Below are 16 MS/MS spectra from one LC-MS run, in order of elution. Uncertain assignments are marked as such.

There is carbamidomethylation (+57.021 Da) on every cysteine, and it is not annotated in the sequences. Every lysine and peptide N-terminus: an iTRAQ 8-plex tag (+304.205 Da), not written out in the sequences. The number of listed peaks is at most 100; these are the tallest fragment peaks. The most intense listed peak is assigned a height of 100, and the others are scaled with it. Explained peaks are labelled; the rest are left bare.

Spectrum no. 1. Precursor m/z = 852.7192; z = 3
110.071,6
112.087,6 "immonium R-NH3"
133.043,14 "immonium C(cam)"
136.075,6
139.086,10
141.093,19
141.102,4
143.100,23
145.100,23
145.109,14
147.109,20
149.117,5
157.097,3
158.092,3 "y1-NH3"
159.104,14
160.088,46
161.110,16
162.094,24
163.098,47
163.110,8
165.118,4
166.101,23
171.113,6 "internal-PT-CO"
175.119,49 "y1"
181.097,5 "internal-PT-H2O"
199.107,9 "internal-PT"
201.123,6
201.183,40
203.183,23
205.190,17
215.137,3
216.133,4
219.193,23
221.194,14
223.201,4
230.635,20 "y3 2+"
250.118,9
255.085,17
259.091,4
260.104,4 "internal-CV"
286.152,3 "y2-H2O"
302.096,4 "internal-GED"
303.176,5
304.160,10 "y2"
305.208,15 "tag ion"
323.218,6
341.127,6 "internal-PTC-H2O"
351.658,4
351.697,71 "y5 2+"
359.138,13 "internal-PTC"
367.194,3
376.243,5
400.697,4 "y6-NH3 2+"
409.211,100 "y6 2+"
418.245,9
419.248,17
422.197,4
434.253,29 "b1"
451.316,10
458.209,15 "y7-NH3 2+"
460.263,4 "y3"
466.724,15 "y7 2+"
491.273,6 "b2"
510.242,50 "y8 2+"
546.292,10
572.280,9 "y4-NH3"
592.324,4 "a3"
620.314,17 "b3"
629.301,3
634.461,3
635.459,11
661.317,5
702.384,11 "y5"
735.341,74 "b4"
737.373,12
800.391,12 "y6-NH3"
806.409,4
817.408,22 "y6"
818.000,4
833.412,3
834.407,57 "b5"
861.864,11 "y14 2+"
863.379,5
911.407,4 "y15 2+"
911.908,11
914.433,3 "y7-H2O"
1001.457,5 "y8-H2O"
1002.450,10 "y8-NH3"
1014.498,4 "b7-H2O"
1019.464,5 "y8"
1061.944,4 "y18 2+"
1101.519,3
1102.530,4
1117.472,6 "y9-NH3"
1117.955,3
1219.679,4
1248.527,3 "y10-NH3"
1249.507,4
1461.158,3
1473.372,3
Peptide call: EGEDVPTCVMDSN[+0.9840]DLERER - confident
Chemical formula: C95[13C]7H166N29[15N]O42S2
Precursor mass error: -2.5 ppm
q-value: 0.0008
Stretches of unproven order: P6-D11, L15-E16

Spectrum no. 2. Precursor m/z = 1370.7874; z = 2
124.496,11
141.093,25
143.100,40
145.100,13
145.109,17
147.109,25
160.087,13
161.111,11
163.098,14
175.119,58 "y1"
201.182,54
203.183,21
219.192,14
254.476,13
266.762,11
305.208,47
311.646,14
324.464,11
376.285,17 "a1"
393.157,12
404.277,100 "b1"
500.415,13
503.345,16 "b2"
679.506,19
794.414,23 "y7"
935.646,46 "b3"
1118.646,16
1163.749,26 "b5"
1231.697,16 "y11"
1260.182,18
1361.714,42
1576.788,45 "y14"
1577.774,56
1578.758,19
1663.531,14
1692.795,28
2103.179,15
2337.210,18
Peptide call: VVKLN[+0.9840]TDENPIIASQYGIR picked at isotope +1 - leaning / VVKLNTDENPIIASQYGIR picked at isotope +2 - doubtful
The 1 Da shift has two readings: isotope or deamidation.

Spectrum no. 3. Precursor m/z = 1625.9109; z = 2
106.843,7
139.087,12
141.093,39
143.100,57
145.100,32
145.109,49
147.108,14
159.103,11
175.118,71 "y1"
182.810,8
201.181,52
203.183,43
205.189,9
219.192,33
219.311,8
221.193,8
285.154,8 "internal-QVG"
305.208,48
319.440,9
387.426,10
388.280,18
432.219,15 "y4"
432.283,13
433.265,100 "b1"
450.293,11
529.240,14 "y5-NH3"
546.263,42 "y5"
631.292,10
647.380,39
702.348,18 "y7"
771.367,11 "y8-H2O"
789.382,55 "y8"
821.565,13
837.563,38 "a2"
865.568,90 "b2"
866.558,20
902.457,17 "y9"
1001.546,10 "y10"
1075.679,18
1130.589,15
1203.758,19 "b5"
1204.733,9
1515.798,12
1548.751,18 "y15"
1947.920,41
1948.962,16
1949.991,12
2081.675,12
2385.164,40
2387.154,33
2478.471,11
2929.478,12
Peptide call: QKPIQVGTIQGQAYQVISGVNAGER picked at isotope +1 - leaning / QKPIQVGTIQ[+0.9840]GQAYQVISGVNAGER - doubtful
The 1 Da shift has two readings: isotope or deamidation.

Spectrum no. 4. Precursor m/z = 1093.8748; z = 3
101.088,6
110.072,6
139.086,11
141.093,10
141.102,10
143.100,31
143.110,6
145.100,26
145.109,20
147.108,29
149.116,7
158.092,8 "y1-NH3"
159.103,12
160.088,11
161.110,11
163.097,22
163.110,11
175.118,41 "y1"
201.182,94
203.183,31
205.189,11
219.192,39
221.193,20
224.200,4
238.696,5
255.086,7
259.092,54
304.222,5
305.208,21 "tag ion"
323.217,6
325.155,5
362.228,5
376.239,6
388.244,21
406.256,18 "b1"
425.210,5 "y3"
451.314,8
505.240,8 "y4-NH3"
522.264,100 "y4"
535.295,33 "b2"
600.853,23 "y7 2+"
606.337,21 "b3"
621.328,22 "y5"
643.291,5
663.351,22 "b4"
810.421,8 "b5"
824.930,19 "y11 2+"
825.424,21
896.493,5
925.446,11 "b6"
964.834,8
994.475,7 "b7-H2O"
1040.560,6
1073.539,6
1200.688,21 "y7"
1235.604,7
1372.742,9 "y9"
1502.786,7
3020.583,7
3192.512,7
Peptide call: TEAGFN[+0.9840]SINSSTDFEGDFKVPSYR picked at isotope +2 - fairly confident
Chemical formula: C131[13C]14H217N35[15N]2O49
Stretches of unproven order: S7-D13, F14-E15, G16-D17, F18-K19, S22-Y23

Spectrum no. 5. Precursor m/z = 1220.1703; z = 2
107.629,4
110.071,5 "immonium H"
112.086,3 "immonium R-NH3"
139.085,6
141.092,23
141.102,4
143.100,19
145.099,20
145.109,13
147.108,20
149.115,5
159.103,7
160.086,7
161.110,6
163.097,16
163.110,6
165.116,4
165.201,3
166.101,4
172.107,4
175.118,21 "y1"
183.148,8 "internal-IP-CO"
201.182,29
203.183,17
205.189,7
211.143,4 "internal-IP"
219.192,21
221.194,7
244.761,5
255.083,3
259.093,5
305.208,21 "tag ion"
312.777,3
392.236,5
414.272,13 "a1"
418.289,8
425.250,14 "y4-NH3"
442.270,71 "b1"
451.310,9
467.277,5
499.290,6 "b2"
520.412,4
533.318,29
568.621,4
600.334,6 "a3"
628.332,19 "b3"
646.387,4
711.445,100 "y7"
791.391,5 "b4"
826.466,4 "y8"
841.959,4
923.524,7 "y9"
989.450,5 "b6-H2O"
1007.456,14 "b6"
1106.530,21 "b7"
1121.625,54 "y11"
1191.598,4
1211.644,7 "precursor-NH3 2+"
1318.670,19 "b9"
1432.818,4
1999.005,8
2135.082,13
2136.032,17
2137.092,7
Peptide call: HGEYSEVLVPTPN[+0.9840]GVIPIGR - fairly confident
Chemical formula: C103[13C]7H175N28[15N]O33
Precursor mass error: +6.1 ppm
Stretches of unproven order: S5-E6, L8-V9, P10-T11, G14-G19

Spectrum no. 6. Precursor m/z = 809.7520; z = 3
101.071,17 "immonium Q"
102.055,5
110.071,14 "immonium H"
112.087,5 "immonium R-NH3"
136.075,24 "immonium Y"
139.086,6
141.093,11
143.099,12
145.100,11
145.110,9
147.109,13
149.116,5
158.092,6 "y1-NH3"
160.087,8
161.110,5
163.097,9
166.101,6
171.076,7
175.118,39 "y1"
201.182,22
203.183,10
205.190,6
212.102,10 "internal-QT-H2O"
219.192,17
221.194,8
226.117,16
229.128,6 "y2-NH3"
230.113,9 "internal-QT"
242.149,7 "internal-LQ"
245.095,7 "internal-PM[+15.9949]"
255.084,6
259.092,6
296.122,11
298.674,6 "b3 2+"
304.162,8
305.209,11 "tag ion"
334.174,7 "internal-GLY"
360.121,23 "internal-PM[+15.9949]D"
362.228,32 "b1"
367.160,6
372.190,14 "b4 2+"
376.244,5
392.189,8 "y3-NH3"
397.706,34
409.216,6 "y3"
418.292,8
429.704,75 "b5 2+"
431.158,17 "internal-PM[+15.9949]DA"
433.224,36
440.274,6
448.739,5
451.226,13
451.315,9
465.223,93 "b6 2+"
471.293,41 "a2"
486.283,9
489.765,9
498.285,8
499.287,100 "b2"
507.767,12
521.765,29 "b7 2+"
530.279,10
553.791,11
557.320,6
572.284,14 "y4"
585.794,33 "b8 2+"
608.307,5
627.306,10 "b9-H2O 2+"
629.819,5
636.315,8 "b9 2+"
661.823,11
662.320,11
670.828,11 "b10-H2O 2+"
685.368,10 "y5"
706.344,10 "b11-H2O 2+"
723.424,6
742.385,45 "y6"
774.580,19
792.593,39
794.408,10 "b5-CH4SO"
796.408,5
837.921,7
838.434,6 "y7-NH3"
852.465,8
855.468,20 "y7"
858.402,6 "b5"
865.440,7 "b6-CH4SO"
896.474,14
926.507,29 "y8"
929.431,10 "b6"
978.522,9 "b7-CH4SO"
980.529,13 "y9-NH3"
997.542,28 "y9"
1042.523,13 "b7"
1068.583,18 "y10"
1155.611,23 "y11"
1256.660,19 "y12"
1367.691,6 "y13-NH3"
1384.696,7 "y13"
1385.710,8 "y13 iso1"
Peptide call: GHPM[+15.9949]DALQTSAAALGLYYAR picked at isotope +1 - confident
Chemical formula: C100[13C]7H168N29[15N]O32S
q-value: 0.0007
Stretches of unproven order: Y18-A19

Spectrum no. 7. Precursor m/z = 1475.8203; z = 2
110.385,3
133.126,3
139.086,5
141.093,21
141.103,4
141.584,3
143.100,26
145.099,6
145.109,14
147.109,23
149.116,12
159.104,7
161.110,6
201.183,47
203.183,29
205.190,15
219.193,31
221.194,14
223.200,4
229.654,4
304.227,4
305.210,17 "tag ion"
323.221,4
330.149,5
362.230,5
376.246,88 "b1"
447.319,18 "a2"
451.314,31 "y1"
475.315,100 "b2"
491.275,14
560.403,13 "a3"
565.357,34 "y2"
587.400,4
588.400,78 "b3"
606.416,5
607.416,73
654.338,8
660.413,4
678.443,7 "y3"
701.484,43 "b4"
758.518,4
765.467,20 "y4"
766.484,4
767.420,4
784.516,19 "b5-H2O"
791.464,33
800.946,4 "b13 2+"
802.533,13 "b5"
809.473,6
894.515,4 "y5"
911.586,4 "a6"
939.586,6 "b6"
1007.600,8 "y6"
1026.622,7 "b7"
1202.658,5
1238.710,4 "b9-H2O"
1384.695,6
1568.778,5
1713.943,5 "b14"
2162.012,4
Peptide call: AVIITHSETSTGVLNDLESINK picked at isotope +1 - confident
Chemical formula: C114[13C]14H217N33[15N]2O43
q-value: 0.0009
Stretches of unproven order: E8-V13, N15-D16

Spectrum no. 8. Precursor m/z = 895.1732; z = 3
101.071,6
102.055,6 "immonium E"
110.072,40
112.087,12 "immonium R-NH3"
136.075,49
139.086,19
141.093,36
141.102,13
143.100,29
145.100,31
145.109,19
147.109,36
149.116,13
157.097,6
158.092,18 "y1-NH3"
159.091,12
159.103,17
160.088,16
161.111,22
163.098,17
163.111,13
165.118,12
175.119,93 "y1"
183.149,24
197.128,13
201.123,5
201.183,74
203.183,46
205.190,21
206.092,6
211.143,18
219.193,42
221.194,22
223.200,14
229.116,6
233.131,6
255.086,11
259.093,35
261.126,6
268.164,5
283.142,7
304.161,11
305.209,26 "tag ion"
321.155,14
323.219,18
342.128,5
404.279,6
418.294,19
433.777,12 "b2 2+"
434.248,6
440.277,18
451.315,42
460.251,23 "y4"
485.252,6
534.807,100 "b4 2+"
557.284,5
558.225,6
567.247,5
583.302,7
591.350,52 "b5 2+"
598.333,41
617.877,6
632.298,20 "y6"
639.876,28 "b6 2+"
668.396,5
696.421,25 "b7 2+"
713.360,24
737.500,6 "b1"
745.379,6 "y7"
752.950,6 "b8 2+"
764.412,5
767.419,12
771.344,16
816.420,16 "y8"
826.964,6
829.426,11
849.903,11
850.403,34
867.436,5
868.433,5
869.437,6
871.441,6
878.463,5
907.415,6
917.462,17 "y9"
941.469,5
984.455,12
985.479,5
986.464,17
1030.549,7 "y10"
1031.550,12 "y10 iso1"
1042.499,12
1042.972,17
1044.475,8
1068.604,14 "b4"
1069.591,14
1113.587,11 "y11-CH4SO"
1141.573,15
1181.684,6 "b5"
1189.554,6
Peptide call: KESDIPIIM[+15.9949]LTALGDVADR picked at isotope +2 - confident
Chemical formula: C103[13C]14H201N29[15N]2O37S
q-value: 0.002
Stretches of unproven order: S3-D4, G14-D15, V16-D18

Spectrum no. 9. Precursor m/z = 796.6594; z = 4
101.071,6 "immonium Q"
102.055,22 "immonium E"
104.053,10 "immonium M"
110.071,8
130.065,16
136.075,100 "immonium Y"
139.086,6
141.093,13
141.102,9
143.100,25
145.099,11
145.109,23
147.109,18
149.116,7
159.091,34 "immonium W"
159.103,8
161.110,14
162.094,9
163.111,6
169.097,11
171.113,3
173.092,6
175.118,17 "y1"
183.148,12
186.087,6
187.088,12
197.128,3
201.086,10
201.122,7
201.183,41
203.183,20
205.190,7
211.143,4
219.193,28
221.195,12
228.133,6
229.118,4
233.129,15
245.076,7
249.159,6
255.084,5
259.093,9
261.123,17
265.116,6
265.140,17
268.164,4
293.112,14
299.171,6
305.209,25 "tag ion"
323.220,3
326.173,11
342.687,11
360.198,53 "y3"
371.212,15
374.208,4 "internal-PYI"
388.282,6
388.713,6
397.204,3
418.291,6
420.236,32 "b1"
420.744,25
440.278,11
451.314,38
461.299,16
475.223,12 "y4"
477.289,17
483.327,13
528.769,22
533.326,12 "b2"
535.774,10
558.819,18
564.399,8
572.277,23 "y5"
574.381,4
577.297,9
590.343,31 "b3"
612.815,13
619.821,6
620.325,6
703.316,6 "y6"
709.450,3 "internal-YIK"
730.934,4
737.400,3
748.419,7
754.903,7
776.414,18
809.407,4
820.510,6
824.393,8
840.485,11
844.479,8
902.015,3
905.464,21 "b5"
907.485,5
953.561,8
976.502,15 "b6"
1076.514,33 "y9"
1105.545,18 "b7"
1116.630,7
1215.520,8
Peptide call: DLGWEAEYEYIKPYIMPN[+0.9840]GQR picked at isotope +2 - leaning

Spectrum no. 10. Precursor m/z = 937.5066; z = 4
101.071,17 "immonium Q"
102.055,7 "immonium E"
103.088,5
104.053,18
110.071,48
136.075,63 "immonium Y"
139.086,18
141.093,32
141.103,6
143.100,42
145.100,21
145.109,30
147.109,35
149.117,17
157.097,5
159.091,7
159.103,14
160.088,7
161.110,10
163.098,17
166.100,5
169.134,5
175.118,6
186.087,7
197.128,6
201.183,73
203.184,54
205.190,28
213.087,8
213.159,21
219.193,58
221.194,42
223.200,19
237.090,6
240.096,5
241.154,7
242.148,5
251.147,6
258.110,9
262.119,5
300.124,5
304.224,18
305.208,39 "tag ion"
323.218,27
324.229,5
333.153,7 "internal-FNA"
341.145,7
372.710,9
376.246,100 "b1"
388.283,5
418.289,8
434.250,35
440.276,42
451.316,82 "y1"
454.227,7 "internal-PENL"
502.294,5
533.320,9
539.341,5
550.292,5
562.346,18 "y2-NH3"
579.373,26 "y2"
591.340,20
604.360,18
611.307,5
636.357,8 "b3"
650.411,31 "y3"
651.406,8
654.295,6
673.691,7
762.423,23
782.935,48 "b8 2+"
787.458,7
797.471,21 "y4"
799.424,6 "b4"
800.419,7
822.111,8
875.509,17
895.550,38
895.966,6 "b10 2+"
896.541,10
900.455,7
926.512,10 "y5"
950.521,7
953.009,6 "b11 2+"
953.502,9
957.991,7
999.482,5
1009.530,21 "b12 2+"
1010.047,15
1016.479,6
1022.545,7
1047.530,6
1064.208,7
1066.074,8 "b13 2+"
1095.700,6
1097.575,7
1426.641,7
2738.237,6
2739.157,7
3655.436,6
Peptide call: APYYGEFKPENLLFNAN[+0.9840]LQEFAQK picked at isotope +2 - doubtful / APYYGEFKPENLLFN[+0.9840]ANLQEFAQK picked at isotope +2 - doubtful / APYYGEFKPENLLFNANLQEFAQK picked at isotope +3 - doubtful / APYYGEFKPENLLFNANLQ[+0.9840]EFAQK picked at isotope +2 - doubtful
The 1 Da shift has two readings: isotope or deamidation.

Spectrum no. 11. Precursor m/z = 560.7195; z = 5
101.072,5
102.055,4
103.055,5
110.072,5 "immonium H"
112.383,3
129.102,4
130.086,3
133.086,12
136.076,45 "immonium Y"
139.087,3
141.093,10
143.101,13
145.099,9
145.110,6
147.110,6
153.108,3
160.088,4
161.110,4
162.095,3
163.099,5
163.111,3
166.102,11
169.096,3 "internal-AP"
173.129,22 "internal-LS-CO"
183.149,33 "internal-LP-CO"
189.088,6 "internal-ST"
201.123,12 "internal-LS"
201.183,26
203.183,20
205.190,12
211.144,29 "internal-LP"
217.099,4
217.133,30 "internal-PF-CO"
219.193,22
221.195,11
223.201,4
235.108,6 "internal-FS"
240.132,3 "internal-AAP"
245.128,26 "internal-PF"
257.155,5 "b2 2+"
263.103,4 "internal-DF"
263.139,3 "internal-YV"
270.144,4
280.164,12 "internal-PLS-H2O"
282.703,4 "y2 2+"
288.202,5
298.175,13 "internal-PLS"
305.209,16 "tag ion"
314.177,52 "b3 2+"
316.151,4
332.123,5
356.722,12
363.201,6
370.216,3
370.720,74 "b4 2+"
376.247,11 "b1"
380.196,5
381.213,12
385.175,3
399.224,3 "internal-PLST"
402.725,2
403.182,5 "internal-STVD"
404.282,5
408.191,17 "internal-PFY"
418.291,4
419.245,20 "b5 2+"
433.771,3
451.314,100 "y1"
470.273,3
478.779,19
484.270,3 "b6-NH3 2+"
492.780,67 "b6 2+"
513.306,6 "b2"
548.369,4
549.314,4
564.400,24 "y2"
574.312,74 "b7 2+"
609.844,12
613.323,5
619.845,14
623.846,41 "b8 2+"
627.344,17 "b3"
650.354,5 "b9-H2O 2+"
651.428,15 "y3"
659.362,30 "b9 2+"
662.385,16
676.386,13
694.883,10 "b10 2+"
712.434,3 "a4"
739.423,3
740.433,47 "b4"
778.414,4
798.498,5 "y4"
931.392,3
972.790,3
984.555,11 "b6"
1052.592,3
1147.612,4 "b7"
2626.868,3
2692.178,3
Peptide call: AHNLPFYVAAPLSTVDFSLK picked at isotope +1 - confident
Chemical formula: C118[13C]14H204N30[15N]2O34
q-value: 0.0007
Stretches of unproven order: P11-D16

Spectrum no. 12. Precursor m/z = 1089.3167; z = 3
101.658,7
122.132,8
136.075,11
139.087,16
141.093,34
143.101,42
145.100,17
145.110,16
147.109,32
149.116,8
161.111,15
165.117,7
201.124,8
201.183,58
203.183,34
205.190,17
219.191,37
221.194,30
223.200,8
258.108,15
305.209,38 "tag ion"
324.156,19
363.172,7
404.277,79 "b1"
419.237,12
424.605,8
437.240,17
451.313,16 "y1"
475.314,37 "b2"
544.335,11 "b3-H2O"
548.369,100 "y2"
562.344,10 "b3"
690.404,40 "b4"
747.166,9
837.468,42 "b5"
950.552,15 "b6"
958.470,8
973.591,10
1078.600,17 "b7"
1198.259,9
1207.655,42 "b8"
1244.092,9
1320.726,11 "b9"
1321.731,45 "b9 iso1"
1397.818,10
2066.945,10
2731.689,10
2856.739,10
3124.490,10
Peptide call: VASQFLQELPPELLTSNLKPK picked at isotope +1 - leaning / VASQFLQELPPELLTSN[+0.9840]LKPK - doubtful
The 1 Da shift has two readings: isotope or deamidation.

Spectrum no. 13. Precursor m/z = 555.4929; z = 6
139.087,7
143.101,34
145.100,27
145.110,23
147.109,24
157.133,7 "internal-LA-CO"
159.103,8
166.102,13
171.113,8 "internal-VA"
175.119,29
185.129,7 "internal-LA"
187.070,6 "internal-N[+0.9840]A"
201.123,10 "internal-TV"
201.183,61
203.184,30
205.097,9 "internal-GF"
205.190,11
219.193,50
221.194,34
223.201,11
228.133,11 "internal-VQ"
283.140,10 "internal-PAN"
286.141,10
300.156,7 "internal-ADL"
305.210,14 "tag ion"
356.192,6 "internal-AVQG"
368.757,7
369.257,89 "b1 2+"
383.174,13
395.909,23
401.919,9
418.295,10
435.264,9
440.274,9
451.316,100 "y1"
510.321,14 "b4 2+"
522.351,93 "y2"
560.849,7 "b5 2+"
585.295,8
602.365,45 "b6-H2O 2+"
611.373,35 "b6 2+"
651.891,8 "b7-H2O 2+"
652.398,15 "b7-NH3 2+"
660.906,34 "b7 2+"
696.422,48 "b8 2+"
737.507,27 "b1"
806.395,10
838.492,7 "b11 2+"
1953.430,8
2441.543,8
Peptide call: KPANTTVAVQGFGN[+0.9840]AGAVVADLLAK picked at isotope +2 - leaning / KPANTTVAVQGFGNAGAVVADLLAK picked at isotope +3 - doubtful
The 1 Da shift has two readings: isotope or deamidation.

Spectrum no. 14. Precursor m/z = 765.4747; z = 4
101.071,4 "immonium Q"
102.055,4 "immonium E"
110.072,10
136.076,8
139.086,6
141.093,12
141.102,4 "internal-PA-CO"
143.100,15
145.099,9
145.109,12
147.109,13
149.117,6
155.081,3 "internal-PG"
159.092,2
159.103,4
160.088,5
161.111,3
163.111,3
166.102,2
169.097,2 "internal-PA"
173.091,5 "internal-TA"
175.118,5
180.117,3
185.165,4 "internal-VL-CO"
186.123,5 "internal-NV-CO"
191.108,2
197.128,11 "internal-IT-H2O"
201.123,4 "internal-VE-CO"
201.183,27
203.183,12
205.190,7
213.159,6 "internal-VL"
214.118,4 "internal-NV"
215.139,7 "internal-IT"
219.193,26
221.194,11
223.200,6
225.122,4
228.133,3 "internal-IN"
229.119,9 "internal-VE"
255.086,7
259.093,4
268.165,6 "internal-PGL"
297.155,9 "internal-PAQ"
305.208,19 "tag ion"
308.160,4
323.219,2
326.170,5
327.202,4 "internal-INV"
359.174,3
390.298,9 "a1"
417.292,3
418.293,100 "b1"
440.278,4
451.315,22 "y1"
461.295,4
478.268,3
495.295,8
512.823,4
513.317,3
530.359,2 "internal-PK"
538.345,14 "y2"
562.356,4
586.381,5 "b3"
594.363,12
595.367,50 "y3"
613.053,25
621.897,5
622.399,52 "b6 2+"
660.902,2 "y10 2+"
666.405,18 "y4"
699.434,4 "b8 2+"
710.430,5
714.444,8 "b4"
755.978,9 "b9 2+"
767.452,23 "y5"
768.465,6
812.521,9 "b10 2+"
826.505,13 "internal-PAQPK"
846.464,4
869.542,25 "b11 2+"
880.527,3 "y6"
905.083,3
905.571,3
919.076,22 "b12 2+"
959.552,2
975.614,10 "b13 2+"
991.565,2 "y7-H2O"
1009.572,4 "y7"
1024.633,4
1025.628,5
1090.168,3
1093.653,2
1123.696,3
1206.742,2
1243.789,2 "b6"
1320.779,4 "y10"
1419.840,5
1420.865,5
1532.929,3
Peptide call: IPAQPKPGLINVLVEITAGSK picked at isotope +1 - confident
Chemical formula: C119[13C]21H241N34[15N]3O37
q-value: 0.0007
Stretches of unproven order: P2-A3, P5-K6, P7-G8

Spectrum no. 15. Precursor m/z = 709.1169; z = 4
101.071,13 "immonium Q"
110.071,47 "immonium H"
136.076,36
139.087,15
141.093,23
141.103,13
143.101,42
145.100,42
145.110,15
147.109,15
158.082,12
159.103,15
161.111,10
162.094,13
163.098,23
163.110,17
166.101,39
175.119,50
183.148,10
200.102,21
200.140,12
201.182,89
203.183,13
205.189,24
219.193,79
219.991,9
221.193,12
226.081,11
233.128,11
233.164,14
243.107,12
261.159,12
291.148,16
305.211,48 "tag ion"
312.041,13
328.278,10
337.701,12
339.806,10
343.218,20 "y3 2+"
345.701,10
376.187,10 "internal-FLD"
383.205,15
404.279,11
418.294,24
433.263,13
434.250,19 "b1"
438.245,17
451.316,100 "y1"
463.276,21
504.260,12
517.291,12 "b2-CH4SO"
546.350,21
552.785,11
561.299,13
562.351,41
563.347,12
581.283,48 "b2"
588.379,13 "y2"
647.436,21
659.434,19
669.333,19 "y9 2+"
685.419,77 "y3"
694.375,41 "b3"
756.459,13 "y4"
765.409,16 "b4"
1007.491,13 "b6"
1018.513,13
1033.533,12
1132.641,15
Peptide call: EM[+15.9949]IAQNIFLDMTSDFAPHK picked at isotope +1 - confident
Chemical formula: C112[13C]14H198N30[15N]2O37S2
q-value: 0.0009
Stretches of unproven order: Q5-N6, I7-D10, M11-F15

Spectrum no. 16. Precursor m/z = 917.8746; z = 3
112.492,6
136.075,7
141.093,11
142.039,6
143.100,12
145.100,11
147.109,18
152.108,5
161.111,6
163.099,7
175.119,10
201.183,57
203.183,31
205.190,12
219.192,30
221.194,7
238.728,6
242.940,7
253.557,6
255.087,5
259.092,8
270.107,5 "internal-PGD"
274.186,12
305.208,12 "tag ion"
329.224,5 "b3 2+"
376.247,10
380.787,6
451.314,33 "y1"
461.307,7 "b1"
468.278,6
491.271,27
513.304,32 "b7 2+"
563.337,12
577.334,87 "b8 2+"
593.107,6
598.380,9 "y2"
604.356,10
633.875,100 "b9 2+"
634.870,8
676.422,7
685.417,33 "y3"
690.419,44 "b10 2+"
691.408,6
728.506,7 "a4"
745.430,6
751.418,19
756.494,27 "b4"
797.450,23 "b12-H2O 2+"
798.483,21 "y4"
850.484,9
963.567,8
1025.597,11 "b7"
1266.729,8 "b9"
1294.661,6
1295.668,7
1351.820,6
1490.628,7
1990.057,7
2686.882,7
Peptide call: RPVVPGDQLIMTVELLSFK picked at isotope +1 - confident
Chemical formula: C112[13C]14H212N30[15N]2O33S
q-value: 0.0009
Stretches of unproven order: P2-V3, P5-D7, M11-L15

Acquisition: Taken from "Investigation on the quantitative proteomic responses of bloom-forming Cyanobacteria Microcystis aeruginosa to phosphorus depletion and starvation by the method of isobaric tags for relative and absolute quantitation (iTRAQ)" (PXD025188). The origin of the sample is Microcystis aeruginosa. The study asks how phosphorus limitation changes the proteome of the bloom-forming cyanobacterium Microcystis aeruginosa FACHB-905 and its microcystin production. Cultures were grown for 7 days at 5.4, 0.054 or 0 mg/L phosphorus, and biological replicates were combined in one 8-plex iTRAQ experiment. The runs are the 15 SCX fractions of that single labelled mixture. The sample: strain: FACHB-905; material: cells; medium: BG-11 with varied phosphorus; time: 7 days; mixed conditions: phosphorus 5.4 mg/L (2 replicates), 0.054 mg/L (3 replicates), 0 mg/L (3 replicates); fraction: SCX fraction 10. The digestion used trypsin. Fragmentation: HCD; instrument: Q Exactive HF.